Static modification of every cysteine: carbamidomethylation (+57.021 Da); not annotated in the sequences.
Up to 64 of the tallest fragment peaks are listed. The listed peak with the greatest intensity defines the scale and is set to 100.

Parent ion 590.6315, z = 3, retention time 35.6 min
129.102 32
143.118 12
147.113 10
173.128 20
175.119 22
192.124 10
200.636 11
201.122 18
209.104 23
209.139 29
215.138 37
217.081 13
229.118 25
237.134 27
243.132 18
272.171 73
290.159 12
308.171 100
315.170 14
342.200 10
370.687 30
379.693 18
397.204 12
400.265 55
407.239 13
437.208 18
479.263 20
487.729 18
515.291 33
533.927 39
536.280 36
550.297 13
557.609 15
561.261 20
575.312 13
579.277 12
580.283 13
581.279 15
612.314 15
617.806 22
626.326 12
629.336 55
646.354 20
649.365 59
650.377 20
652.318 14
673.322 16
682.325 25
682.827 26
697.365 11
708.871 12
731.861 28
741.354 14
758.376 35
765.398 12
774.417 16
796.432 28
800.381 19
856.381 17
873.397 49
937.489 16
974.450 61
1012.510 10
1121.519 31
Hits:
1) VAHVELFTDENDKPR (99%)
Modifications: none | Calculated monoisotopic mass: 1768.8744 Da | Mass error: -1.0 ppm | Observed mass: 1768.873 Da | Residues the ladder does not order: none
Interpreted peaks:
143.118 a2
175.119 y1
192.124 y3-NH3^2+
200.636 y3^2+
201.122 int(VE-CO)
209.104 int(AH)
209.139 int(HV-CO)
215.138 int(EL-CO)
217.081 int(TD)
229.118 int(VE)
237.134 int(HV)
243.132 int(EL)
272.171 y2
290.159 b3-H2O
308.171 b3
315.170 y5^2+
342.200 int(VEL)
370.687 y6-H2O^2+
379.693 y6^2+
400.265 y3
407.239 b4
437.208 y7^2+
479.263 int(HVEL)
487.729 y8^2+
515.291 y4
533.927 y13^3+
536.280 b5
557.609 y14^3+
561.261 y9^2+
612.314 y5-NH3
617.806 y10^2+
629.336 y5
649.365 b6
673.322 y11-H2O^2+
682.325 y11^2+
682.827 y11^2+ isotope
731.861 y12^2+
741.354 y6-NH3
758.376 y6
796.432 b7
800.381 y13^2+
856.381 y7-NH3
873.397 y7
974.450 y8
1012.510 b9
1121.519 y9

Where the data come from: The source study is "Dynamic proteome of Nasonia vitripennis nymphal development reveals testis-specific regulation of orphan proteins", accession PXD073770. organism=Nasonia vitripennis. Protease used: trypsin. Instrument used: Q Exactive HF.